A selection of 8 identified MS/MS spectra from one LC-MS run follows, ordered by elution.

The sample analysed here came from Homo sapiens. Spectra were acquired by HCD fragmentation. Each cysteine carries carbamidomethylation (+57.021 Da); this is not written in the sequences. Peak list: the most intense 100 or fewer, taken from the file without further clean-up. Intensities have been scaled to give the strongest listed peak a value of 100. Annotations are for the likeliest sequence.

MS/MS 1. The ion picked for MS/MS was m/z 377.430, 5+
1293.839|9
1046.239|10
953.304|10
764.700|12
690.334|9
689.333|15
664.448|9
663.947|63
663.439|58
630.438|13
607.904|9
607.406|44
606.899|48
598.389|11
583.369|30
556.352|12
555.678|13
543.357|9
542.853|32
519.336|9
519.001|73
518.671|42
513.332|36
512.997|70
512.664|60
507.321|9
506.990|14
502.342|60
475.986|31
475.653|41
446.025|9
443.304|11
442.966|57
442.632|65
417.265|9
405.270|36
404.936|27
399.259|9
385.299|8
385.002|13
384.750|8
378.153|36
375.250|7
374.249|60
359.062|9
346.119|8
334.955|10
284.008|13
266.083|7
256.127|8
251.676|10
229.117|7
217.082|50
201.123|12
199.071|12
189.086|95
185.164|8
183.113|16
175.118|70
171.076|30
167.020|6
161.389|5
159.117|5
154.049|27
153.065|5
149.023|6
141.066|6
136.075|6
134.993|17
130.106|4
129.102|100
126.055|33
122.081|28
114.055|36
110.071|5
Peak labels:
mz,ion
114.06,b_1+
175.12,y_1+
251.68,y_4++
374.25,y_3+
375.25,y_3+ 13C
404.94,y_10+++
405.27,y_10+++ 13C
442.63,y_11+++
442.97,y_11+++ 13C
443.30,y_11+++ 13C2
475.65,y_12+++
475.99,y_12+++ 13C
502.34,y_4+
518.67,y_13+++
519.00,y_13+++ 13C
519.34,y_13+++ 13C2
542.85,y_9++
543.36,y_9++ 13C
598.39,y_10-NH3++
606.90,y_10++
607.41,y_10++ 13C
607.90,y_10++ 13C2
630.44,y_5+
663.44,y_11++
Putative IDs:
- [Acetyl]-ASEEVLKNRAIKKAKR [0.99]
Theoretical neutral mass: 1882.1112 Da; From protein: Nuclear pore complex protein Nup50 (NUP50, Q9UKX7); Observed mass: 1882.114 Da

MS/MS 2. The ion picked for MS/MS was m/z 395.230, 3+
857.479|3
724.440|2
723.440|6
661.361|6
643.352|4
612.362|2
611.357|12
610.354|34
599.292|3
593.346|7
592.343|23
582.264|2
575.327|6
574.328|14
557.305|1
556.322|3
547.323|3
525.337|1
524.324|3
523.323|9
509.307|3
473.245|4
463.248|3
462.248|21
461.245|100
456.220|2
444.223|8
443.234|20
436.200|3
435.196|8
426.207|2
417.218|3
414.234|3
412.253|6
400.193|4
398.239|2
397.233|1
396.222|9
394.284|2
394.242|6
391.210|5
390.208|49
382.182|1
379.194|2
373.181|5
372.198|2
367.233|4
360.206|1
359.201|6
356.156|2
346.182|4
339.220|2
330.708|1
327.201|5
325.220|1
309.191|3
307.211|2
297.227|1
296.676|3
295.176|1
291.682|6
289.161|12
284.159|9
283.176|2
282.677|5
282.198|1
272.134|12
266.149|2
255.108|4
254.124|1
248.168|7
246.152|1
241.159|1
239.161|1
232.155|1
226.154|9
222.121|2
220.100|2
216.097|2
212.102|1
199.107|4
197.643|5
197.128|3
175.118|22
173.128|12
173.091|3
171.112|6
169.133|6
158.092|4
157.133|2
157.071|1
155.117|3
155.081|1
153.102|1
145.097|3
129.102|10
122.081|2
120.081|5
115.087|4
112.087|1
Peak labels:
mz,ion
112.09,R-NH3 immonium
145.10,internal-AT-CO
155.08,internal-AT-H2O
158.09,y_1-NH3+
169.13,internal-PV-CO
171.11,a_2+
173.09,internal-AT
175.12,y_1+
197.13,internal-PV
199.11,b_2+
216.10,internal-TN
222.12,y_4-H2O++
226.15,internal-PK
266.15,internal-PVS-H2O
272.13,y_2-NH3+
284.16,internal-PVS
289.16,y_2+
296.68,b_6-H2O++
309.19,b_3-H2O+
325.22,internal-KPV
327.20,b_3+
372.20,y_3-H2O+
373.18,y_3-NH3+
390.21,y_3+
391.21,y_3+ 13C
412.25,internal-KPVS
443.23,y_4-H2O+
444.22,y_4-NH3+
461.25,y_4+
462.25,y_4+ 13C
463.25,y_4+ 13C2
509.31,internal-PKPVS
523.32,b_5+
524.32,b_5+ 13C
556.32,y_5-H2O+
557.31,y_5-NH3+
574.33,y_5+
575.33,y_5+ 13C
592.34,b_6-H2O+
593.35,b_6-H2O+ 13C
610.35,b_6+
611.36,b_6+ 13C
612.36,b_6+ 13C2
643.35,y_6-H2O+
661.36,y_6+
723.44,b_7+
724.44,b_7+ 13C
857.48,y_8+
Putative IDs:
- TPKPVSIATNR [0.99]
Theoretical neutral mass: 1182.6721 Da; From protein: Nuclear pore complex protein Nup153 (NUP153, P49790); Observed mass: 1182.668 Da

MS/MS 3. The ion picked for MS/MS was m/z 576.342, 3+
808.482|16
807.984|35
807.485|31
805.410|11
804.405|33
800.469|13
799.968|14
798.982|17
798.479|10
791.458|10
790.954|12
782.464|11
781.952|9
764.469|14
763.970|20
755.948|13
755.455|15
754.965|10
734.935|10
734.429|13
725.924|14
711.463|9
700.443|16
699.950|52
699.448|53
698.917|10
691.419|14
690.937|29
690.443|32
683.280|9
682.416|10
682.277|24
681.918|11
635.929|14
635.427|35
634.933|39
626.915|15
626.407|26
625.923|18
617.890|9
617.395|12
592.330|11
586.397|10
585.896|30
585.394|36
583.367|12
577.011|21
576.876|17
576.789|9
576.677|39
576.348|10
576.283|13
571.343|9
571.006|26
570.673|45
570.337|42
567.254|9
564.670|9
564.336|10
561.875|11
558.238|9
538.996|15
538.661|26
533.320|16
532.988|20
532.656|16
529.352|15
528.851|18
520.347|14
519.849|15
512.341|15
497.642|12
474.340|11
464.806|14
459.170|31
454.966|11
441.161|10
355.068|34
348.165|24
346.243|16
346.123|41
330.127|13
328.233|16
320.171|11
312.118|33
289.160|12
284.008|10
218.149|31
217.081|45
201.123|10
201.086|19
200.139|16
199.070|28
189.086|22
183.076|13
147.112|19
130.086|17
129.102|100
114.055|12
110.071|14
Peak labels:
mz,ion
114.06,b_1+
129.10,y_1-H2O+
130.09,y_1-NH3+
147.11,y_1+
183.08,b_2-H2O+
200.14,y_2-H2O+
201.09,b_2+
201.12,y_2-NH3+
218.15,y_2+
312.12,b_3-H2O+
328.23,y_3-H2O+
330.13,b_3+
346.12,internal-SEE
346.24,y_3+
441.16,b_4-H2O+
459.17,b_4+
464.81,y_8++
474.34,y_4+
528.85,y_9++
529.35,y_9++ 13C
538.66,y_14+++
539.00,y_14+++ 13C
558.24,b_5+
570.34,precursor-H2O+++
570.67,precursor-H2O+++ 13C
571.01,precursor-H2O+++ 13C2
571.34,precursor-H2O+++ 13C3
585.39,y_10++
585.90,y_10++ 13C
586.40,y_10++ 13C2
626.41,y_11-NH3++
634.93,y_11++
690.44,y_12-H2O++
699.45,y_12++
699.95,y_12++ 13C
754.97,y_13-H2O++
755.46,y_13-NH3++
763.97,y_13++
764.47,y_13++ 13C
781.95,b_14-H2O++
790.95,b_14++
791.46,b_14++ 13C
798.48,y_14-H2O++
798.98,y_14-H2O++ 13C
807.49,y_14++
807.98,y_14++ 13C
808.48,y_14++ 13C2
Putative IDs:
- [Acetyl]-ASEEVLKNRAIKKAK [0.99]
Theoretical neutral mass: 1726.0101 Da; From protein: Nuclear pore complex protein Nup50 (NUP50, Q9UKX7); Observed mass: 1726.004 Da

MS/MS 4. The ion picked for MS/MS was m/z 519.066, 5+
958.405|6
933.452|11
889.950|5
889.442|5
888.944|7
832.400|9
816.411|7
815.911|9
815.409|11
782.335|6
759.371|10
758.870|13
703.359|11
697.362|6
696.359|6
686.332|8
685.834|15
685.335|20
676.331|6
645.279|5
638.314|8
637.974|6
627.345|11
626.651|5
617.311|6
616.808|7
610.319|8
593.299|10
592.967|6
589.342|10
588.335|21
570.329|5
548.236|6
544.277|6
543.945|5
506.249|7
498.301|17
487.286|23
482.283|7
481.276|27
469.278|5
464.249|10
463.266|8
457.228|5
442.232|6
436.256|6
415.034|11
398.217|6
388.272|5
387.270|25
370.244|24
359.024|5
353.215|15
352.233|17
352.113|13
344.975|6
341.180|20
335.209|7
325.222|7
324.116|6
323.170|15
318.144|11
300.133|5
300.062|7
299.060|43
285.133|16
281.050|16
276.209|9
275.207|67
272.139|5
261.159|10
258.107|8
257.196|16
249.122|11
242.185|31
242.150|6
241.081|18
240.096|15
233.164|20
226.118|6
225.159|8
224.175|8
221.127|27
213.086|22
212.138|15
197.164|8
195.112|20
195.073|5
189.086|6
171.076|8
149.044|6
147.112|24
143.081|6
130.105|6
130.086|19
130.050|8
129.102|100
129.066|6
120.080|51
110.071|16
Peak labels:
mz,ion
110.07,H immonium
120.08,F immonium
129.10,y_1-H2O+
130.09,y_1-NH3+
130.11,y_1-H2O+ 13C
147.11,y_1+
171.08,internal-ST-H2O
189.09,internal-ST
213.09,internal-PD
221.13,internal-TF-CO
224.18,b_2-H2O+
225.16,b_2-NH3+
233.16,internal-FL-CO
240.10,internal-QE-H2O
242.15,internal-LQ
242.19,b_2+
249.12,internal-TF
257.20,y_2-H2O+
258.11,internal-QE
261.16,internal-FL
275.21,y_2+
276.21,y_2+ 13C
285.13,internal-FH
341.18,internal-PDK
352.23,b_3-H2O+
353.22,b_3-NH3+
370.24,b_3+
398.22,internal-LFH
457.23,y_12+++
469.28,y_4-H2O+
481.28,b_4-NH3+
482.28,b_4-NH3+ 13C
487.29,y_4+
498.30,b_4+
506.25,y_13+++
543.95,y_14+++
544.28,y_14+++ 13C
588.34,y_5+
589.34,y_5+ 13C
592.97,y_15+++
593.30,y_15+++ 13C
610.32,b_5-NH3+
616.81,y_11++
617.31,y_11++ 13C
626.65,y_16+++
627.35,b_5+
676.33,y_12-H2O++
685.34,y_12++
685.83,y_12++ 13C
686.33,y_12++ 13C2
696.36,b_6-H2O+
703.36,y_6+
758.87,y_13++
759.37,y_13++ 13C
815.41,y_14++
815.91,y_14++ 13C
816.41,y_14++ 13C2
832.40,y_7+
888.94,y_15++
889.44,y_15++ 13C
889.95,y_15++ 13C2
933.45,y_8+
Putative IDs:
- KLQQESTFLFHGNKTEDTPDKK [0.99]
Theoretical neutral mass: 2590.3027 Da; From protein: Nuclear pore complex protein Nup50 (NUP50, Q9UKX7); Observed mass: 2590.294 Da

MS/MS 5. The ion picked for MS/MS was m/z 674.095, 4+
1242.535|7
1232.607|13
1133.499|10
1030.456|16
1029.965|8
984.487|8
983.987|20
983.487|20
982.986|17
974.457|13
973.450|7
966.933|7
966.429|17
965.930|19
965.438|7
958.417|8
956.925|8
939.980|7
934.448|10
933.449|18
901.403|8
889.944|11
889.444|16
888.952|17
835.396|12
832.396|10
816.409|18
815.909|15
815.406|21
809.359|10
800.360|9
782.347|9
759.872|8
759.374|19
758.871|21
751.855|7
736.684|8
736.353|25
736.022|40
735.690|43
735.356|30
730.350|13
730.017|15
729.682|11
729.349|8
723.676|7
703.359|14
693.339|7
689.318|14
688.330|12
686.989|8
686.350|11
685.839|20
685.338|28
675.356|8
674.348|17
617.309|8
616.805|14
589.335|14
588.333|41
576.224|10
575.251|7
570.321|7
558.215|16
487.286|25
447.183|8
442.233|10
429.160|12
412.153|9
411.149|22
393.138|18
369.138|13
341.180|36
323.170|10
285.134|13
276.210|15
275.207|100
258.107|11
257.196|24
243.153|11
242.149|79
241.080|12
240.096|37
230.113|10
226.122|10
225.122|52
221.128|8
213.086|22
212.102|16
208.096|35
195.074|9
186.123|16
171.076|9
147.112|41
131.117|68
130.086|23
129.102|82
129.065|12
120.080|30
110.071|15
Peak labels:
mz,ion
110.07,H immonium
120.08,F immonium
129.10,y_1-H2O+
130.09,y_1-NH3+
147.11,y_1+
257.20,y_2-H2O+
275.21,y_2+
276.21,y_2+ 13C
341.18,internal-PDK
429.16,internal-DTPD
487.29,y_4+
570.32,y_5-H2O+
588.33,y_5+
589.34,y_5+ 13C
616.81,y_11++
617.31,y_11++ 13C
685.34,y_12++
685.84,y_12++ 13C
703.36,y_6+
758.87,y_13++
759.37,y_13++ 13C
759.87,y_13++ 13C2
815.41,y_14++
815.91,y_14++ 13C
816.41,y_14++ 13C2
832.40,y_7+
888.95,y_15++
933.45,y_8+
934.45,y_8+ 13C
982.99,y_17++
983.49,y_17++ 13C
983.99,y_17++ 13C2
984.49,y_17++ 13C3
1232.61,y_11+
Putative IDs:
- TKLQQESTFLFHGNKTEDTPDKK selected as M+1 [0.90]
Theoretical neutral mass: 2691.3504 Da; From protein: Nuclear pore complex protein Nup50 (NUP50, Q9UKX7); Observed mass: 2692.351 Da (M+1 peak)

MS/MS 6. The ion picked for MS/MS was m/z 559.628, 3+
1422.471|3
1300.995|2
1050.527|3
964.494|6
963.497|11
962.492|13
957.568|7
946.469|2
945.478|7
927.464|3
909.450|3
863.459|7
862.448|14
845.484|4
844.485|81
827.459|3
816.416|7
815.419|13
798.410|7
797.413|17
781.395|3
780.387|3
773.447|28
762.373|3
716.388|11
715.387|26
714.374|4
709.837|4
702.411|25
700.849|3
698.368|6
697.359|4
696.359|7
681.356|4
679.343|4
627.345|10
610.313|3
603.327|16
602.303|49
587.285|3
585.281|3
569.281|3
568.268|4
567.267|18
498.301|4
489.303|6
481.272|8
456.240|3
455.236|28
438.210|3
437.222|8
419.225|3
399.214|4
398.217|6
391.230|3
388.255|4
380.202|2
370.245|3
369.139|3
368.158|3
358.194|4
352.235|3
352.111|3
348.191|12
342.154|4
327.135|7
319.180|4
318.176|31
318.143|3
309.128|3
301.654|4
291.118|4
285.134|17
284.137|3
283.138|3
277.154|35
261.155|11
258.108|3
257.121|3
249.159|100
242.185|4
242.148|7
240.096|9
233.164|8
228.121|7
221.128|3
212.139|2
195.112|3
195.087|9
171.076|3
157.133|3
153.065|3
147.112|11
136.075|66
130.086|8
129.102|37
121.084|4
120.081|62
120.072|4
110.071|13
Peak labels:
mz,ion
110.07,H immonium
120.08,F immonium
121.08,F immonium 13C
129.10,y_1-H2O+
130.09,y_1-NH3+
147.11,y_1+
228.12,y_4++
242.19,b_2+
261.16,y_2+
301.65,y_5++
309.13,internal-HGN
318.18,y_3+
319.18,y_3+ 13C
342.15,internal-FHG
352.24,b_3-H2O+
358.19,y_6++
370.25,b_3+
398.22,internal-LFH
399.21,b_7-H2O++
437.22,y_4-H2O+
438.21,y_4-NH3+
455.24,y_4+
456.24,y_4+ 13C
481.27,b_4-NH3+
498.30,b_4+
585.28,y_5-NH3+
602.30,y_5+
610.31,b_5-NH3+
627.35,b_5+
696.36,b_6-H2O+
697.36,b_6-H2O+ 13C
698.37,y_6-NH3+
709.84,y_12-NH3++
714.37,b_6+
715.39,y_6+
716.39,y_6+ 13C
797.41,b_7-H2O+
798.41,b_7-H2O+ 13C
815.42,b_7+
816.42,b_7+ 13C
862.45,y_7+
863.46,y_7+ 13C
945.48,b_8-NH3+
946.47,y_8-NH3+
962.49,b_8+
963.50,b_8+ 13C
964.49,b_8+ 13C2
1050.53,y_9+
Putative IDs:
- KLQQESTFLFHGNK [0.99]
Theoretical neutral mass: 1675.8682 Da; From protein: Nuclear pore complex protein Nup50 (NUP50, Q9UKX7); Observed mass: 1675.862 Da

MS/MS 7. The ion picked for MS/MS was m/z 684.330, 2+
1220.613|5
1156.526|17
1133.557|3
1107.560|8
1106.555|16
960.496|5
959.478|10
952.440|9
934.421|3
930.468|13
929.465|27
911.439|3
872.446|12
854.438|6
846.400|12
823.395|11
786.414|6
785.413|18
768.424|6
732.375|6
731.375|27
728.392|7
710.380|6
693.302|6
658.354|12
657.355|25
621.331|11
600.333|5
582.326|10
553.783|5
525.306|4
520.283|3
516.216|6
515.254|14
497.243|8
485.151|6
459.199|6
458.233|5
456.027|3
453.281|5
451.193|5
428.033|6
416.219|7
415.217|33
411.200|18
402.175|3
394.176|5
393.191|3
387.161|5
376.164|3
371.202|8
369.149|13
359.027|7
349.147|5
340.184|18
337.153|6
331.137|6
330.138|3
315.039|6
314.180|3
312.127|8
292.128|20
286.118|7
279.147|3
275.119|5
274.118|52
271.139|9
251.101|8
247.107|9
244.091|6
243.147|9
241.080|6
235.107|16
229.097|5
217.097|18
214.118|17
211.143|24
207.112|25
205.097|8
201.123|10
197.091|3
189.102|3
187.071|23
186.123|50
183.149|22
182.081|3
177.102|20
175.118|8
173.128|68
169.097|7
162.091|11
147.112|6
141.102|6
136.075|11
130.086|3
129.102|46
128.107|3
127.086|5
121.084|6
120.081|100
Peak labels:
mz,ion
120.08,F immonium
121.08,F immonium 13C
187.07,y_2-H2O+
207.11,a_2+
217.10,b_2-H2O+
235.11,b_2+
274.12,b_3-H2O+
275.12,b_3-H2O+ 13C
292.13,b_3+
314.18,internal-AGGK
340.18,internal-PLE
349.15,internal-SGFG
415.22,y_4+
416.22,y_4+ 13C
525.31,y_5-H2O+
582.33,y_6-H2O+
600.33,y_6+
657.36,y_7+
658.35,y_7+ 13C
693.30,b_8-H2O+
710.38,y_8-H2O+
728.39,y_8+
785.41,y_9+
786.41,y_9+ 13C
854.44,y_10-H2O+
872.45,y_10+
929.47,y_11+
930.47,y_11+ 13C
1133.56,y_13+
Putative IDs:
- FSGFGSGAGGKPLEG [0.99]
Theoretical neutral mass: 1366.6517 Da; From protein: Nuclear pore complex protein Nup50 (NUP50, Q9UKX7); Observed mass: 1366.645 Da

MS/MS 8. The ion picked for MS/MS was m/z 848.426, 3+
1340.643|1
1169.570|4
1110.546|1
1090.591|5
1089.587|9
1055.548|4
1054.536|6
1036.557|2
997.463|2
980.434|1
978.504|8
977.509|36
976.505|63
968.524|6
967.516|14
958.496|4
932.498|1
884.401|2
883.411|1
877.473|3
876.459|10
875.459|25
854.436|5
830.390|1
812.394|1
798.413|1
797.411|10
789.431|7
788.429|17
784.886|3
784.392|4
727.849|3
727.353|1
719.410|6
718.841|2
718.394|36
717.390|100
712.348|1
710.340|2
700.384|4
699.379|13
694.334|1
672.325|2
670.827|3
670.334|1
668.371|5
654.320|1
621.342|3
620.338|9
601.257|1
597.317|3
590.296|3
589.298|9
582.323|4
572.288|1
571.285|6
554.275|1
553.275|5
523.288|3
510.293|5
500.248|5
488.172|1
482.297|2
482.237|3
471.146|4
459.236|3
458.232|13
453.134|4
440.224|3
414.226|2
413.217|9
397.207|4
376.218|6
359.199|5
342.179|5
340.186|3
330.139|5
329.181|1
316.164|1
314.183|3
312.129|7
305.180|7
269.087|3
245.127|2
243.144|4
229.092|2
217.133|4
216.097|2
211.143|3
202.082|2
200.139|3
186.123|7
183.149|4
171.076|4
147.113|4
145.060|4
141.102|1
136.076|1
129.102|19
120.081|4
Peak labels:
mz,ion
120.08,F immonium
129.10,y_1-H2O+
145.06,b_2+
147.11,y_1+
183.15,internal-PL-CO
186.12,internal-GK
200.14,y_2-H2O+
211.14,internal-PL
216.10,b_3+
217.13,internal-PF-CO
229.09,internal-NN
243.14,internal-GGK
245.13,internal-PF
305.18,y_3+
312.13,b_5-H2O+
314.18,internal-AGGK
316.16,internal-PFA
329.18,internal-NIT
330.14,b_5+
340.19,internal-PLE
342.18,internal-PPF
359.20,y_7++
376.22,y_4+
397.21,internal-PLEG
413.22,internal-APPF
440.22,b_6-H2O+
458.23,b_6+
459.24,b_6+ 13C
500.25,internal-PPFAS
510.29,internal-PLEGL
523.29,y_5+
571.29,internal-PPFASA
572.29,internal-PPFASA 13C
620.34,y_6+
621.34,y_6+ 13C
668.37,b_8+
670.83,b_15++
699.38,y_7-H2O+
700.38,y_7-H2O+ 13C
717.39,y_7+
718.39,y_7+ 13C
718.84,b_16-H2O++
727.85,b_16++
784.39,b_17++
788.43,y_8+
789.43,y_8+ 13C
797.41,b_9+
798.41,b_9+ 13C
854.44,b_10+
875.46,y_9+
876.46,y_9+ 13C
958.50,y_10-H2O+
967.52,b_11+
968.52,b_11+ 13C
976.51,y_10+
977.51,y_10+ 13C
978.50,y_10+ 13C2
1089.59,y_11+
1090.59,y_11+ 13C
1169.57,b_13+
1340.64,b_15+
Putative IDs:
- SGAGGKPLEGLSN[Deamidated]GNNITSAPPFASAK [0.95]
Theoretical neutral mass: 2542.2663 Da; From protein: Nuclear pore complex protein Nup50 (NUP50, Q9UKX7); Observed mass: 2542.256 Da